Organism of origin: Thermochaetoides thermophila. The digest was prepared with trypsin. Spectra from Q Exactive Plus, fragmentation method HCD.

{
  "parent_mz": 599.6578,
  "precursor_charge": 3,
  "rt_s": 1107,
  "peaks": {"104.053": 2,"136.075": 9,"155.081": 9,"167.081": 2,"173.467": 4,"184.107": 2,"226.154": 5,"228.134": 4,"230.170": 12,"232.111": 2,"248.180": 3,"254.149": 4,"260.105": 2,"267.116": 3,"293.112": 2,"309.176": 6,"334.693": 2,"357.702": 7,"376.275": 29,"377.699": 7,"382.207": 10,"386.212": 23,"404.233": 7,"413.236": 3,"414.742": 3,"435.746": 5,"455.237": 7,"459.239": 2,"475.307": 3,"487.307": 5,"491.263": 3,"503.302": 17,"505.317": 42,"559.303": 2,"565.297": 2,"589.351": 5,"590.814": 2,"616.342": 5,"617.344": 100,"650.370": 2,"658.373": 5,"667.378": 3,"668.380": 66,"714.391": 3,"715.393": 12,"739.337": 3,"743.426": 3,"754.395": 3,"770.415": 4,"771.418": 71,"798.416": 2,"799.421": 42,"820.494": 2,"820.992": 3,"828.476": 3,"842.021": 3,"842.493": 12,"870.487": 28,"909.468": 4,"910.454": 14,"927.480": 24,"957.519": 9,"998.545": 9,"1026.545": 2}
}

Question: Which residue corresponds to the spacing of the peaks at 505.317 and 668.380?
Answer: Subtraction gives 163.063, which matches the residue mass of tyrosine (Y) (163.063).

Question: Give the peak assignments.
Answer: 104.053 = imm M, 136.075 = imm Y, 155.081 = int. PG, 228.134 = int. VQ, 230.170 = whole tag, 232.111 = int. QM-28, 254.149 = int. PGV, 260.105 = int. QM, 293.112 = int. YE, 334.693 = y3(2+), 376.275 = y1, 382.207 = int. PGVQ, 404.233 = b2, 455.237 = y5-18(2+), 475.307 = a3, 487.307 = y2-18, 503.302 = b3, 505.317 = y2, 589.351 = a4, 590.814 = y8(2+), 617.344 = b4, 650.370 = y3-18, 668.380 = y3, 714.391 = b5, 743.426 = a6, 754.395 = b6-17, 771.418 = b6, 799.421 = y4, 842.493 = a7, 870.487 = b7, 909.468 = y5-18, 910.454 = y5-17, 927.480 = y5, 998.545 = b8, 1026.545 = y6

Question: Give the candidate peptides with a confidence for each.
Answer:
- [TMT6plex]-SSVNPGVQMYEK[TMT6plex]	99%

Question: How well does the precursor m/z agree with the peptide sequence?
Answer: The calculated value is m/z 599.6587, and the resulting error is -1.6 ppm.

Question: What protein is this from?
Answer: Phosphotransferase (CTHT_0014980, G0S1V6, Chaetomium thermophilum), residues 291 to 302.

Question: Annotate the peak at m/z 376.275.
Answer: The m/z 376.275 peak is y1, meaning the last residue (K), charge 1+.

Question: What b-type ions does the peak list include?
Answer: b2, b3, b4, b5, b6, b7 and b8.